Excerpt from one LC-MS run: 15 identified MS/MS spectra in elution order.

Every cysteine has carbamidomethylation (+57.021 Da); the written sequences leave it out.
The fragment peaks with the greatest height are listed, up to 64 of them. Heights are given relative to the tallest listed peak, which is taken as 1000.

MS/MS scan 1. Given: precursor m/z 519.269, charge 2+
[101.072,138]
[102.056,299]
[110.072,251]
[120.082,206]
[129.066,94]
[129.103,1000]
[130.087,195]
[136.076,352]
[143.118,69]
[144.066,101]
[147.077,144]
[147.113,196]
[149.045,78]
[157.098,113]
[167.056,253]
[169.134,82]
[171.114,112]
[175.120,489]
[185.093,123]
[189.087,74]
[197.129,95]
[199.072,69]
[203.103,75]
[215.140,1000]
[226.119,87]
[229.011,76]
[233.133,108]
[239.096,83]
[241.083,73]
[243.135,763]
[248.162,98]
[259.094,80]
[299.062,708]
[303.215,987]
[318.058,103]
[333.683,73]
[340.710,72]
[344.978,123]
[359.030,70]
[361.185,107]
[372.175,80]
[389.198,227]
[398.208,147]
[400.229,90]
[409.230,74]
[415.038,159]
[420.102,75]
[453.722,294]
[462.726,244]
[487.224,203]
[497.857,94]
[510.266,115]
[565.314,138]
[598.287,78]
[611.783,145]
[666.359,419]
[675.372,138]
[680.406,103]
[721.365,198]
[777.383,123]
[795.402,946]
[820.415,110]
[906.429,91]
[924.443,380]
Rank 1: LEETFDKR (99%)
Cleavages seen: 6 of 7
Measured neutral mass: 1036.523 Da
Identified fragments:
Imm-E: 102.056
Imm-F: 120.082
y1: 175.120
a2: 215.140
internal-EE-18: 241.083
b2: 243.135
internal-EE: 259.094
y2: 303.215
y5^2+: 333.683
b3: 372.175
y6-18^2+: 389.198
y6^2+: 398.208
y3-18: 400.229
y7-18^2+: 453.722
y7^2+: 462.726
p-18^2+: 510.266
y4: 565.314
y5: 666.359
y6: 795.402
y7-18: 906.429
y7: 924.443

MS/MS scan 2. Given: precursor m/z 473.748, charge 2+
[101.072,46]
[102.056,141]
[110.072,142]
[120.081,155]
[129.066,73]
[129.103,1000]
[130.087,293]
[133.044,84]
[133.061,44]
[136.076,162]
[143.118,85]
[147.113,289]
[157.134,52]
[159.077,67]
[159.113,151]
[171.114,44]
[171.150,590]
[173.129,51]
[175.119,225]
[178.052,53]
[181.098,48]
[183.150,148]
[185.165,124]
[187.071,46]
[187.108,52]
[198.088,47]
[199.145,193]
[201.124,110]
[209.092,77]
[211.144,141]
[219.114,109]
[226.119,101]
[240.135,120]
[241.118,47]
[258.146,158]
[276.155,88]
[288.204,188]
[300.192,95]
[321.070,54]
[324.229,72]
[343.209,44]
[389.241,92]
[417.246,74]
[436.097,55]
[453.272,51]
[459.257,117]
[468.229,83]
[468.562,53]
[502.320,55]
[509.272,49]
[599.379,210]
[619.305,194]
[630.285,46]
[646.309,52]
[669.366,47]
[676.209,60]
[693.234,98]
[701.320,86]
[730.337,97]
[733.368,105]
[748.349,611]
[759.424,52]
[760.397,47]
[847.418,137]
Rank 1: VVESDELR (99%)
Cleavages seen: 6 of 7
Measured neutral mass: 945.481 Da
Identified fragments:
Imm-E: 102.056
a2: 171.150
y1: 175.119
b2: 199.145
y2: 288.204
a3: 300.192
y3: 417.246
y5: 619.305
y6-18: 730.337
y6: 748.349
y7: 847.418

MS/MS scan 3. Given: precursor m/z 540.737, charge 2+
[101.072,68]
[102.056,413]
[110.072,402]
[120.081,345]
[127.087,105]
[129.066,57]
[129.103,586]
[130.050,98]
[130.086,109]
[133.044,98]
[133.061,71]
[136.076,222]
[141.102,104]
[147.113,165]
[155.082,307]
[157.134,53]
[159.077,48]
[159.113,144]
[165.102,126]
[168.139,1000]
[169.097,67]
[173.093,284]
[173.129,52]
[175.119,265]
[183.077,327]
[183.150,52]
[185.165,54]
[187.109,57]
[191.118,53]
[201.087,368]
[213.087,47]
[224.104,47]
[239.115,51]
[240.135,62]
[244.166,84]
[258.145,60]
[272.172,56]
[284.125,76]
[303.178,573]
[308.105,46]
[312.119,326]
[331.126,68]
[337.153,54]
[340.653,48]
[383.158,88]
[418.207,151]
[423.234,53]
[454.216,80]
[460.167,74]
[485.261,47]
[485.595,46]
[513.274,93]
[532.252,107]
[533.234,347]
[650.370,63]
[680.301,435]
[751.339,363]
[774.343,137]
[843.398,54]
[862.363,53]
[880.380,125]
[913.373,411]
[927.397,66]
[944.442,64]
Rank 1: EAEAFDDQR (99%)
Cleavages seen: 7 of 8
Measured neutral mass: 1079.459 Da
Identified fragments:
Imm-Q: 101.072
a1: 102.056
Imm-F: 120.081
a2: 173.093
y1: 175.119
b2-18: 183.077
b2: 201.087
y2: 303.178
b3-18: 312.119
y5^2+: 340.653
b4-18: 383.158
y3: 418.207
y4: 533.234
y5: 680.301
y6: 751.339
y7-18: 862.363
y7: 880.380

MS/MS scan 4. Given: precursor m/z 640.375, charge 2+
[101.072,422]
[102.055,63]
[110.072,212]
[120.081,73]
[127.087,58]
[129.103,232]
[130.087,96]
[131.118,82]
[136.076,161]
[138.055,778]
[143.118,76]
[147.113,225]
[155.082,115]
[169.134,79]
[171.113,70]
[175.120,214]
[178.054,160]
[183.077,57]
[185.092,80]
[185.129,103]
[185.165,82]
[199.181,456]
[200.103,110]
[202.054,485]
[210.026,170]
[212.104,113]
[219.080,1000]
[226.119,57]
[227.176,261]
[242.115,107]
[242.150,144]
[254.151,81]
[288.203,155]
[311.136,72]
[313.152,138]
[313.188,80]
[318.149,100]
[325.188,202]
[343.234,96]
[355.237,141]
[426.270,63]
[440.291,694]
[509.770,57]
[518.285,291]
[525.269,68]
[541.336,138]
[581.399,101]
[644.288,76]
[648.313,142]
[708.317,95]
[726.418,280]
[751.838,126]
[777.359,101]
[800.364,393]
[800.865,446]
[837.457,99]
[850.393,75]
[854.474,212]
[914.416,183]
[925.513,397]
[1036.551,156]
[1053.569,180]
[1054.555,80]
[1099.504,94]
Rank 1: ILQAQGQTPPVK (99%)
Cleavages seen: 8 of 11
Measured neutral mass: 1278.735 Da
Identified fragments:
Imm-Q: 101.072
y1-18: 129.103
y1-17: 130.087
y1: 147.113
a2: 199.181
b2: 227.176
internal-LQA: 313.188
y3: 343.234
b3: 355.237
b4: 426.270
y4: 440.291
y10-18^2+: 518.285
y5: 541.336
y7: 726.418
y8-17: 837.457
y8: 854.474
y9: 925.513
y10-17: 1036.551
y10: 1053.569

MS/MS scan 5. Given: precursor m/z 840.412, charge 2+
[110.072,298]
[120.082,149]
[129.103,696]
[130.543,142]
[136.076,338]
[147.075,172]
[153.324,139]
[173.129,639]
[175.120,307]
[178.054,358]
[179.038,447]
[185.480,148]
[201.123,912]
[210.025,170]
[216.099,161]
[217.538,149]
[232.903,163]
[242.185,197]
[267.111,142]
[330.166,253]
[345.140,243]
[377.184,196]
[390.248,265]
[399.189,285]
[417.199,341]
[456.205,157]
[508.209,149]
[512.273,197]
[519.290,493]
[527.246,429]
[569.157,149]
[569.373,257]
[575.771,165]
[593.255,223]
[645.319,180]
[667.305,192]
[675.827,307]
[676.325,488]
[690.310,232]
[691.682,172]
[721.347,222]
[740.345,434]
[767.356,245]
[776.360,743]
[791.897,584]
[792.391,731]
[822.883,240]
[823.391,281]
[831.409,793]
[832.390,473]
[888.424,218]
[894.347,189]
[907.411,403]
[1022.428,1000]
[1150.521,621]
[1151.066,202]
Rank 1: SLESLKDDASDESRK (99%)
Cleavages seen: 11 of 14
Measured neutral mass: 1678.809 Da
Identified fragments:
y1-18: 129.103
a2: 173.129
b2: 201.123
internal-LK: 242.185
b3: 330.166
y3: 390.248
b4-18: 399.189
b4: 417.199
b5-18: 512.273
y4: 519.290
y10^2+: 575.771
y12^2+: 675.827
y12^2+ isotope: 676.325
y6: 721.347
y13^2+: 740.345
b14^2+: 767.356
y7: 792.391
p-18^2+: 831.409
b8: 888.424
y8: 907.411
y9: 1022.428
y10: 1150.521

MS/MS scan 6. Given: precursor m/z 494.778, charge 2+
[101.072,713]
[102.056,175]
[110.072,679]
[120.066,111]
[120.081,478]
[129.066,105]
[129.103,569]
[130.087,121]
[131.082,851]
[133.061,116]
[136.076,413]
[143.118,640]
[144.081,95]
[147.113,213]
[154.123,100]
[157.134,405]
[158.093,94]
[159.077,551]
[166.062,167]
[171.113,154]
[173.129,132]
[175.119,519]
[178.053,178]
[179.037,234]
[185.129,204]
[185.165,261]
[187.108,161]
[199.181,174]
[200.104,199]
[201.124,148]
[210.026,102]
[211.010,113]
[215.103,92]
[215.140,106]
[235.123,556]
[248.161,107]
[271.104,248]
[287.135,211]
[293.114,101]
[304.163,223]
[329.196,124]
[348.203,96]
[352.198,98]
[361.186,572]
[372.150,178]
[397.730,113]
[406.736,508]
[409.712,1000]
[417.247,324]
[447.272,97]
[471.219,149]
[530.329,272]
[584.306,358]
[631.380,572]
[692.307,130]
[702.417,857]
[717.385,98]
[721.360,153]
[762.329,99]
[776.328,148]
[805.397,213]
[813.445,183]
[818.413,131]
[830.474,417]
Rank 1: SAQATLLER (99%)
Cleavages seen: 7 of 8
Measured neutral mass: 987.541 Da
Identified fragments:
Imm-Q: 101.072
Imm-E: 102.056
a2: 131.082
y1-17: 158.093
b2: 159.077
y1: 175.119
b3: 287.135
y2: 304.163
y7-18^2+: 406.736
y3: 417.247
y4: 530.329
y5: 631.380
y6: 702.417
y7-17: 813.445
y7: 830.474

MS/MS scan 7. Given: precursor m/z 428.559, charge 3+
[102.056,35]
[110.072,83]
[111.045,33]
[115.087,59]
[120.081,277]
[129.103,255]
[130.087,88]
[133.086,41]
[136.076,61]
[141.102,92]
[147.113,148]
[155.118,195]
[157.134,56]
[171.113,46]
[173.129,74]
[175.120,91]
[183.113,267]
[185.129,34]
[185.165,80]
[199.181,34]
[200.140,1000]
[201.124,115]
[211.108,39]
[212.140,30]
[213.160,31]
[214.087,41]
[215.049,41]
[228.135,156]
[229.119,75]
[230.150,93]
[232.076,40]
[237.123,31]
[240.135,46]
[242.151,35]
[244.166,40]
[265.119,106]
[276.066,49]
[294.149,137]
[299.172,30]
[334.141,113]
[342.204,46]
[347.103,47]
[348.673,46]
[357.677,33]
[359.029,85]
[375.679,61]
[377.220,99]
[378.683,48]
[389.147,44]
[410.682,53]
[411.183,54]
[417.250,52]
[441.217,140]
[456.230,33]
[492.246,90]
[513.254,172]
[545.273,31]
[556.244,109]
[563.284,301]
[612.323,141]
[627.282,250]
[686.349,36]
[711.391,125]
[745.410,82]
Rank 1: ACDLIVVGSHGR (90%)
Cleavages seen: 7 of 11
Measured neutral mass: 1282.655 Da
Identified fragments:
Imm-H: 110.072
y1: 175.120
b2: 232.076
b3: 347.103
y4: 456.230
y5: 513.254
y6: 612.323
y7: 711.391

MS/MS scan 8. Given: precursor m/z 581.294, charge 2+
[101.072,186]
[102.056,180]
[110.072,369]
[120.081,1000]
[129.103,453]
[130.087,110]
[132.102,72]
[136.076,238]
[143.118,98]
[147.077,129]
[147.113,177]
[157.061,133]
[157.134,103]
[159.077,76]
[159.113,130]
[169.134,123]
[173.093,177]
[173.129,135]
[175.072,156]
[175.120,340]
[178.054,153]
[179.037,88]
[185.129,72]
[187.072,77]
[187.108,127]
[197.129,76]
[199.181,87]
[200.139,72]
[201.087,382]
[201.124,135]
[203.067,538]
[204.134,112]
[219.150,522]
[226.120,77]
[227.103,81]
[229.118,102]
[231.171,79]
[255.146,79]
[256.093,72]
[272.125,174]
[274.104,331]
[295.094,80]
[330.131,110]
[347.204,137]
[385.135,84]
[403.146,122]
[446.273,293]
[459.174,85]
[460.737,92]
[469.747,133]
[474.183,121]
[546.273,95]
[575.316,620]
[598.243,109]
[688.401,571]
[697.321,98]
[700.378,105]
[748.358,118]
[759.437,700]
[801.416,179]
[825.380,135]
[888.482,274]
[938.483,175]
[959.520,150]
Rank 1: SDAEAIEVATR (99%)
Cleavages seen: 8 of 10
Measured neutral mass: 1160.573 Da
Identified fragments:
Imm-E: 102.056
a2: 175.072
y1: 175.120
b2: 203.067
b3-18: 256.093
internal-AEA: 272.125
b3: 274.104
y3: 347.204
b4-18: 385.135
b4: 403.146
y4: 446.273
b5: 474.183
y5: 575.316
y6: 688.401
y7: 759.437
y8: 888.482
y9: 959.520

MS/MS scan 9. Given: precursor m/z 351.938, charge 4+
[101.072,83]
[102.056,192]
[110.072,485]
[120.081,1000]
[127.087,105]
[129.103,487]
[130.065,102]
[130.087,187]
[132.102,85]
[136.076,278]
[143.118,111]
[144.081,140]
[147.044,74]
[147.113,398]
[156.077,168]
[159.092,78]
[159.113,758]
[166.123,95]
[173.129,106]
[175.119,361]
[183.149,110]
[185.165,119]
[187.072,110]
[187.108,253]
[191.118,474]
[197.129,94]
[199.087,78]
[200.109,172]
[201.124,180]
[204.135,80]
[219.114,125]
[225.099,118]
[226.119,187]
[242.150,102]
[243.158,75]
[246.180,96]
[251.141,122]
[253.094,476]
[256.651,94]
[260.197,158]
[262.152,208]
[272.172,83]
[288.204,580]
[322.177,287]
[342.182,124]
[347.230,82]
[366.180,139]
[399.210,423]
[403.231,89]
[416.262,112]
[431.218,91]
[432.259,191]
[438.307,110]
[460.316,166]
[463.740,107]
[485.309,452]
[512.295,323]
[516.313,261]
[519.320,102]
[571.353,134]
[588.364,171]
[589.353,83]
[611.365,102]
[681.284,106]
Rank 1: LDHLGEEVLHSR (99%)
Cleavages seen: 8 of 11
Measured neutral mass: 1403.723 Da
Identified fragments:
Imm-E: 102.056
Imm-H: 110.072
y1: 175.119
y3^2+: 200.109
a2: 201.124
y4^2+: 256.651
y2: 262.152
b3: 366.180
y3: 399.210
y11^3+: 431.218
y8^2+: 463.740
y4: 512.295
y5: 611.365

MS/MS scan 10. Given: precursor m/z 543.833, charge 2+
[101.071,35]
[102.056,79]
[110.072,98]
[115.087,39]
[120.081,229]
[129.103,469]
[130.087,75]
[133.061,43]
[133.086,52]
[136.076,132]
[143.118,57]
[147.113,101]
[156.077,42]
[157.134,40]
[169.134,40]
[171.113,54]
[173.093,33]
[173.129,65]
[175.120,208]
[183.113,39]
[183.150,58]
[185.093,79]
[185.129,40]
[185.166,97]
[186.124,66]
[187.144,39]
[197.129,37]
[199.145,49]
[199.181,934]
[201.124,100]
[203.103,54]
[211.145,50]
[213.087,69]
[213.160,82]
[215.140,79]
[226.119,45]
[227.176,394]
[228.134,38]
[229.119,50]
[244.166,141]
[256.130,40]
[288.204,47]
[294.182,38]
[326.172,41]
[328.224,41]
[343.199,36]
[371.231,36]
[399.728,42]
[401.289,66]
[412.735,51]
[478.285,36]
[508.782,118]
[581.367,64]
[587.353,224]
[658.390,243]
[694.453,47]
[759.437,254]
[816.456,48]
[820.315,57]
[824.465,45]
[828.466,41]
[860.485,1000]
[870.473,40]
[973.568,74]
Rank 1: IITTAGEILR (99%)
Cleavages seen: 8 of 9
Measured neutral mass: 1085.651 Da
Identified fragments:
Imm-E: 102.056
internal-TA: 173.093
y1: 175.120
internal-TT-18: 185.093
internal-IT-28: 187.144
internal-IT-18: 197.129
a2: 199.181
internal-TT: 203.103
internal-IT: 215.140
b2: 227.176
y2: 288.204
y5^2+: 294.182
b3: 328.224
y3: 401.289
y9-18^2+: 478.285
y5: 587.353
y6: 658.390
y7: 759.437
y8: 860.485
y9: 973.568

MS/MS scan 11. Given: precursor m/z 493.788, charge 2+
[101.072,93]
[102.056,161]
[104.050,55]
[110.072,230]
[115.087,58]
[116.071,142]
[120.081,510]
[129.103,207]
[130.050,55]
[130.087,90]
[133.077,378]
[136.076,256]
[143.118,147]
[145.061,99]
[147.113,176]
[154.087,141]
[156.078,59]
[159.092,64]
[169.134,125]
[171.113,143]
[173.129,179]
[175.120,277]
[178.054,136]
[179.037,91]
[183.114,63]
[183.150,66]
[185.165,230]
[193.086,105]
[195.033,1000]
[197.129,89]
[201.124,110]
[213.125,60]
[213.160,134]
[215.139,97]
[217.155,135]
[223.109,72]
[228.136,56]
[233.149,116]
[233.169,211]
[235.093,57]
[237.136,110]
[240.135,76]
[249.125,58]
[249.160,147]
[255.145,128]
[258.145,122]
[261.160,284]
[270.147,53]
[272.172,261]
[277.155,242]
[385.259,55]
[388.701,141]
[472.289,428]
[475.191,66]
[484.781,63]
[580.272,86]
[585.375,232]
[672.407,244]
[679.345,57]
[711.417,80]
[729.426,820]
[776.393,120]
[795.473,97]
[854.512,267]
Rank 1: SGLGSISIPR (99%)
Cleavages seen: 8 of 9
Measured neutral mass: 985.561 Da
Identified fragments:
b2: 145.061
y1: 175.120
internal-GLG: 228.136
b3-18: 240.135
y2-17: 255.145
b3: 258.145
y2: 272.172
y3: 385.259
y4: 472.289
p-18^2+: 484.781
y5: 585.375
y6: 672.407
y7-18: 711.417
y7: 729.426

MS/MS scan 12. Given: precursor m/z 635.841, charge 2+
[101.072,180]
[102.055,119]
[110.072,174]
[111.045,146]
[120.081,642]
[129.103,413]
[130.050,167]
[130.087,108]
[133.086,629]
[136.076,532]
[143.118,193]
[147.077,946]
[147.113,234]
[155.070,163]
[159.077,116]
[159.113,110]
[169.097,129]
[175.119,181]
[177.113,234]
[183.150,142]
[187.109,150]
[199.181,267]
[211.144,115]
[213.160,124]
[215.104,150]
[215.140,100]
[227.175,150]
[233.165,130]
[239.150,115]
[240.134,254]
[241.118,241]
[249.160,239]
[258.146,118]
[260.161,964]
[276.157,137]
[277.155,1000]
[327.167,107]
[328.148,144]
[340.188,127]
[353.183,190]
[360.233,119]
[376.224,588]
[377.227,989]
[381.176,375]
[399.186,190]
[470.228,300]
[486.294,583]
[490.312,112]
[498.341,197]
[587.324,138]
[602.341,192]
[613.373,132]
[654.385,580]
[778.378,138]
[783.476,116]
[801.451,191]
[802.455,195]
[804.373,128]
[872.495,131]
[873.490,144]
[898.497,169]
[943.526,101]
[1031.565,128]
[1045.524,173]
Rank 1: VDSADAVDLPIR (90%)
Cleavages seen: 6 of 11
Measured neutral mass: 1269.667 Da
Identified fragments:
y1: 175.119
a2: 187.109
b2: 215.104
y4: 498.341
y5: 613.373
y7: 783.476
y8: 898.497

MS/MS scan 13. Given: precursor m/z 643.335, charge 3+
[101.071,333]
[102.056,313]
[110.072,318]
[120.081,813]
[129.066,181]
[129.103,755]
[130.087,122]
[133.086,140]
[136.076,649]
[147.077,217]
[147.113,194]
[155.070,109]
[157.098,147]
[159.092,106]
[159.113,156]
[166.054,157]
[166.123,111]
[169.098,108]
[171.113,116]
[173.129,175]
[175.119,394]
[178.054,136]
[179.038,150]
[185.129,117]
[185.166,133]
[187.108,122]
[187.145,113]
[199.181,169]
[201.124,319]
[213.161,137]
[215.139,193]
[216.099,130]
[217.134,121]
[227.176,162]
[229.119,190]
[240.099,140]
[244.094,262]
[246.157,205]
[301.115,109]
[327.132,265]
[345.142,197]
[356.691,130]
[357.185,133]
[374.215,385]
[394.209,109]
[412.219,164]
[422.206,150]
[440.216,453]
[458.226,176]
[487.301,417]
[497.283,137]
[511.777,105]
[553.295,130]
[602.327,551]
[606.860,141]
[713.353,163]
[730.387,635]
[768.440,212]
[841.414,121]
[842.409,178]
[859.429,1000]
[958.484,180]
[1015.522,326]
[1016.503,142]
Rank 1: ENTIIVDGAGVEQDIQAR (99%)
Cleavages seen: 11 of 17
Measured neutral mass: 1926.983 Da
Identified fragments:
Imm-Q: 101.071
a1: 102.056
internal-GA: 129.066
internal-GV-28: 129.103
internal-GV: 157.098
y1: 175.119
internal-IV-28: 185.166
internal-TI-28: 187.145
internal-II-28: 199.181
internal-VE-28: 201.124
internal-IV: 213.161
internal-TI: 215.139
a2: 216.099
internal-II: 227.176
internal-VE: 229.119
b2: 244.094
y2: 246.157
internal-DGAG: 301.115
b3-18: 327.132
b3: 345.142
y6-18^2+: 356.691
y3-17: 357.185
y3: 374.215
b4-18: 440.216
b4: 458.226
y4: 487.301
b5-18: 553.295
y5: 602.327
y6-17: 713.353
y6: 730.387
y7-18: 841.414
y7-17: 842.409
y7: 859.429
y9: 1015.522

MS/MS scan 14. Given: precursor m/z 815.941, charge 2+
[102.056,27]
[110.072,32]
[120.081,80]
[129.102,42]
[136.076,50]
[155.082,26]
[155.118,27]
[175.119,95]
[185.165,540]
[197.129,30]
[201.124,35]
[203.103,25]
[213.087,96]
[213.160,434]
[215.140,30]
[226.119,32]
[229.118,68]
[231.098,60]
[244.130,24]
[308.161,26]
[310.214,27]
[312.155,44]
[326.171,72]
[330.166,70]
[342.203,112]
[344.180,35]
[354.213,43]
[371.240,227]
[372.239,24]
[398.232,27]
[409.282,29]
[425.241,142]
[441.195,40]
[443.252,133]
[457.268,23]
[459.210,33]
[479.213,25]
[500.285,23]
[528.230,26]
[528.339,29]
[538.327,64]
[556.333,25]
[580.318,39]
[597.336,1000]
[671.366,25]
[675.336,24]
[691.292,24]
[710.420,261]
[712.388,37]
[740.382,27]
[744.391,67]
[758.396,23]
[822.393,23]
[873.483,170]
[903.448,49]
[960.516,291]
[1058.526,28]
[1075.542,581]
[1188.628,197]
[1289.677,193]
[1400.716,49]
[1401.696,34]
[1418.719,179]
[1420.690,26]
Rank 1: LVETLDSYIPEPVR (99%)
Cleavages seen: 11 of 13
Measured neutral mass: 1629.867 Da
Identified fragments:
Imm-E: 102.056
Imm-Y: 136.076
y1: 175.119
a2: 185.165
internal-PV: 197.129
internal-VE-28: 201.124
internal-ET-28: 203.103
internal-ET-18: 213.087
b2: 213.160
internal-TL: 215.140
internal-VE: 229.118
internal-ET: 231.098
internal-EPV-18: 308.161
internal-VET-18: 312.155
internal-EPV: 326.171
internal-VET: 330.166
b3: 342.203
internal-ETL: 344.180
y3-17: 354.213
y3: 371.240
b4-18: 425.241
b4: 443.252
internal-ETLD: 459.210
internal-LDSY: 479.213
y4: 500.285
a5: 528.339
b5-18: 538.327
b5: 556.333
y5: 597.336
b6: 671.366
y6: 710.420
b7-18: 740.382
b7: 758.396
y7: 873.483
b8-18: 903.448
y8: 960.516
y9-17: 1058.526
y9: 1075.542
y10: 1188.628
y11: 1289.677
y12-18: 1400.716
y12-17: 1401.696
y12: 1418.719

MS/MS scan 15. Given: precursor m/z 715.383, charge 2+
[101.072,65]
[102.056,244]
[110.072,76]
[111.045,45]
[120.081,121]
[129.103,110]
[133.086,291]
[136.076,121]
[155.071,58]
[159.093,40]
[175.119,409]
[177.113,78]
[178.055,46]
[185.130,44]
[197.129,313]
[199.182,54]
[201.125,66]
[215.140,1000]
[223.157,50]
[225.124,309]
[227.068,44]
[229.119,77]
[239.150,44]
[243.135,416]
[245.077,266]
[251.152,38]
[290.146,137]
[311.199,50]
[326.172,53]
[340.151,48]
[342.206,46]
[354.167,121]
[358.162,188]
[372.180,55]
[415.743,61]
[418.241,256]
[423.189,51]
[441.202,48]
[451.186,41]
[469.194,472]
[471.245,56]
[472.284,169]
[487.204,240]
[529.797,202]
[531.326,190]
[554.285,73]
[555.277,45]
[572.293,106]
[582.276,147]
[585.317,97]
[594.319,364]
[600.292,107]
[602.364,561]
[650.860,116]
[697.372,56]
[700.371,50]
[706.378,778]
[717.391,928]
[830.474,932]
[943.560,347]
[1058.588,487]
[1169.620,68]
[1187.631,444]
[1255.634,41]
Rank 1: ELEDLLDALKDR (99%)
Cleavages seen: 11 of 11
Measured neutral mass: 1428.751 Da
Identified fragments:
a1: 102.056
y1: 175.119
internal-AL: 185.130
internal-DL-28: 201.125
a2: 215.140
b2-18: 225.124
internal-ED-18: 227.068
internal-DL: 229.119
b2: 243.135
internal-ED: 245.077
y2: 290.146
internal-LED-18: 340.151
internal-DLL: 342.206
b3-18: 354.167
internal-LED: 358.162
b3: 372.180
y7^2+: 415.743
y3: 418.241
b4-18: 469.194
internal-LEDL: 471.245
y8^2+: 472.284
b4: 487.204
y9^2+: 529.797
y4: 531.326
a5: 572.293
b5-18: 582.276
y10-18^2+: 585.317
y10^2+: 594.319
b5: 600.292
y5: 602.364
y11^2+: 650.860
y6-17: 700.371
p-18^2+: 706.378
y6: 717.391
y7: 830.474
y8: 943.560
y9: 1058.588
y10-18: 1169.620
y10: 1187.631
b11: 1255.634

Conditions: Proteins were digested with trypsin. MS/MS on Q Exactive, fragmentation by HCD.